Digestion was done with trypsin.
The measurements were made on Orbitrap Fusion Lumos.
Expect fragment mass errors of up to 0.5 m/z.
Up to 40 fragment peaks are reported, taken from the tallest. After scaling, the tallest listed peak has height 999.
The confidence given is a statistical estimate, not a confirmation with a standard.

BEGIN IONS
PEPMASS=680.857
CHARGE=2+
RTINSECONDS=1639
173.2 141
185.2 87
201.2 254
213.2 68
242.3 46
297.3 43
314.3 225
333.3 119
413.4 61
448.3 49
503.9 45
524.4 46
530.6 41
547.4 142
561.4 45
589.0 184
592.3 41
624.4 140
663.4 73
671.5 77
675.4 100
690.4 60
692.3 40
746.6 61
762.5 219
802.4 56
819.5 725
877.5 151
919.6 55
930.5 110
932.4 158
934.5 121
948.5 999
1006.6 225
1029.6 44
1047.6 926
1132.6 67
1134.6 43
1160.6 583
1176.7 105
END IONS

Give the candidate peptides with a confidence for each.
TVIVEGSNLDGTR - near certain

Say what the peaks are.
ion	m/z
y3	333.3
y4	448.3
y5	561.4
y6	675.4
y7	762.5
y8	819.5
y9	948.5
y10	1047.6
y11	1160.6
b2	201.2
b3	314.3
b4	413.4
y8-NH3	802.4
y9-H2O	930.5
y10-H2O	1029.6
b3-NH3	297.3
b5-H2O	524.4
a2	173.2

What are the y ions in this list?
y3, y4, y5, y6, y7, y8, y9, y10 and y11.

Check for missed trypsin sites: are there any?
There are none.